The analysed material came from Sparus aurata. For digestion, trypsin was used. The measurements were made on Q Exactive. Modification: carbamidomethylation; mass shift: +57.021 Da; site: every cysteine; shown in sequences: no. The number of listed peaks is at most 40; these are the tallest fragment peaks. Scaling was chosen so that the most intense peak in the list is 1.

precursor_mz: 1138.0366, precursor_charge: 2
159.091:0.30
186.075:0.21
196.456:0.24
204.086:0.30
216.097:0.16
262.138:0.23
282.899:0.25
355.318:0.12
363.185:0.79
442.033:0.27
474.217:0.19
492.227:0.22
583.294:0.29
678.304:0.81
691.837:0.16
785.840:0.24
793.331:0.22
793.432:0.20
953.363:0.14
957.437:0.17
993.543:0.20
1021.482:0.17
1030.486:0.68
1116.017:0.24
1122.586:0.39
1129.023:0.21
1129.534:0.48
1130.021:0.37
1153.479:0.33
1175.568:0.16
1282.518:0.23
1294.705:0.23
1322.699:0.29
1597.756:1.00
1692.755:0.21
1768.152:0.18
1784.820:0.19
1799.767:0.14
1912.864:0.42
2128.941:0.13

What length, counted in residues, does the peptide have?
19 residues.

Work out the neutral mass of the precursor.
2274.059 Da, where the mass equals 2 times (m/z − 1.00728).

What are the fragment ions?
m/z 159.091: immonium W
m/z 216.097: b2
m/z 262.138: y2
m/z 363.185: y3
m/z 474.217: y4-H2O
m/z 492.227: y4
m/z 583.294: b5
m/z 678.304: y5
m/z 793.331: y6
m/z 793.432: b7
m/z 953.363: y7
m/z 993.543: b9
m/z 1021.482: y17-H2O^2
m/z 1030.486: y17^2
m/z 1122.586: b10
m/z 1129.023: p-H2O^2
m/z 1129.534: p-H2O^2+i
m/z 1153.479: y9
m/z 1282.518: y10
m/z 1294.705: a12
m/z 1322.699: b12
m/z 1597.756: b14
m/z 1692.755: y14
m/z 1912.864: b16
m/z 2128.941: b18

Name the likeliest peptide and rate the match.
- TNPNRPITVESLCDWETDK 99%

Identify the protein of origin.
Envoplakin a (evpla, A0A671YGU6), residues 392 to 410.

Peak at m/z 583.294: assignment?
Assignment for m/z 583.294: b5, i.e. the first 5 residues (TNPNR), charge 1+.

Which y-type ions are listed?
y2, y3, y4, y5, y6, y7, y9, y10, y14 and y17.